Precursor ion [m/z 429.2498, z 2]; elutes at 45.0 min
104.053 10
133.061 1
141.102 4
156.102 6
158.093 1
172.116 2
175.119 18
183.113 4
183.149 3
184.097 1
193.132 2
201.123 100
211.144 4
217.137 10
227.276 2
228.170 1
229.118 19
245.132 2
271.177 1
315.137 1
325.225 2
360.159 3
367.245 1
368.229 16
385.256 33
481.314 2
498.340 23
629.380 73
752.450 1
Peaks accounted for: 201.12 a2+, 629.38 y5+, 385.26 y3+, 498.34 y4+, 229.12 b2+, 175.12 y1+, 368.23 y3-NH3+, 217.14 IM-CO internal, 104.05 imm(M), 211.14 LP internal, 183.15 LP-CO internal, 360.16 b3+, 245.13 IM internal, 481.31 y4-NH3+, 158.09 y1-NH3+, 271.18 y2-NH3+, 367.25 y3-H2O+
Plausible peptides:
* DIMLPLR (0.98)
Elemental formula: C38H68N10O10S | Calculated mass: 856.4841 Da | Bond coverage: 4 of 6 | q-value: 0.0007

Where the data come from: Proteins were cut into peptides with trypsin. Tandem mass spectra were obtained by HCD.